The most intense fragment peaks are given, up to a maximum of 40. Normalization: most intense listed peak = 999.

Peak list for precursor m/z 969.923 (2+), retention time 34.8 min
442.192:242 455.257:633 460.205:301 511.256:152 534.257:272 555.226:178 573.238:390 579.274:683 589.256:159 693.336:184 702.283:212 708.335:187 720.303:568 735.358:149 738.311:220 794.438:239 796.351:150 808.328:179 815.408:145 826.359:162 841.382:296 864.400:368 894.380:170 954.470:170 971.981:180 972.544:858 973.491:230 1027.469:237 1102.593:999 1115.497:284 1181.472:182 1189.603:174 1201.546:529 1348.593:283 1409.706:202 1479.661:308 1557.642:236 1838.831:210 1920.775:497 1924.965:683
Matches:
* ADTATMFSSYGDIGNSSSK	90%
Modified residues: none | Chemical formula: C80H123N21O33S | Calculated monoisotopic mass: 1937.8313 Da | Intensity explained: 36% | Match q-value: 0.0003 | Stretches of unproven order: A1-T3, A4-T5, G11-I13, G14-K19
Interpreted peaks: 442.192 [b5-18]; 460.205 [b5]; 573.238 [b6-18]; 579.274 [y6]; 720.303 [b7-18]; 738.311 [b7]; 826.359 [y16^2+]; 864.400 [y9]; 894.380 [b9-18]; 1027.469 [y10]; 1201.546 [y12]; 1348.593 [y13]; 1479.661 [y14]

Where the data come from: The sample originates from Flavobacterium johnsoniae. Proteins were cut into peptides with trypsin. These spectra were measured on timsTOF Pro.